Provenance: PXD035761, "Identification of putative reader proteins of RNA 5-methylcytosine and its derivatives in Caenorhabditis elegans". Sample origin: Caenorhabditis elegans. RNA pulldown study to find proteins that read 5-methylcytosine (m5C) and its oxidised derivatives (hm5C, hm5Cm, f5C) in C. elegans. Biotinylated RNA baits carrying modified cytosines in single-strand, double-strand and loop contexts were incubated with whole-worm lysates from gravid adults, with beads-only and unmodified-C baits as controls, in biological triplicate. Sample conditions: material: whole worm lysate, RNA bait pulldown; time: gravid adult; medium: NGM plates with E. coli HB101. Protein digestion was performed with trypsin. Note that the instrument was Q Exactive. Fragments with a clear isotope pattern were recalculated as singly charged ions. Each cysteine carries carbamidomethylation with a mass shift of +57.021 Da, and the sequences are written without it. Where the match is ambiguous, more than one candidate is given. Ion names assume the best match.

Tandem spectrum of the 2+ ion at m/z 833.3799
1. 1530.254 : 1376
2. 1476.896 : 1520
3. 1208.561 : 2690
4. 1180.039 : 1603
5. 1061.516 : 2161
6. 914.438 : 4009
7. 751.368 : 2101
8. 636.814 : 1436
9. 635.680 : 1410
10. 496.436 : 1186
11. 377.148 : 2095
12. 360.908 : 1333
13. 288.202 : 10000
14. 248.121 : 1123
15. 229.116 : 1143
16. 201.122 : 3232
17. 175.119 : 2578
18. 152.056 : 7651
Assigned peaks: 175.119 y1 +R | 288.202 y2 +I | 751.368 y6 | 914.438 y7 +Y | 1061.516 y8 +F | 1208.561 y9 +F | 229.116 b2 +DL | 201.122 a2
Possible identities: {"DLNDFFYQYGDIR": "99%"}
Modifications: none | Elemental formula: C77H104N18O24 | Calculated mass: 1664.7471 Da | Intensity explained: 57% | Cleavages seen: 7 of 12 | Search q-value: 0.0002 | From protein: Pre-mRNA-splicing factor RBM22 (rbm-22, Q22412) | Order not fixed by the main ion series: D1-L2, N3-D4, Q8-D11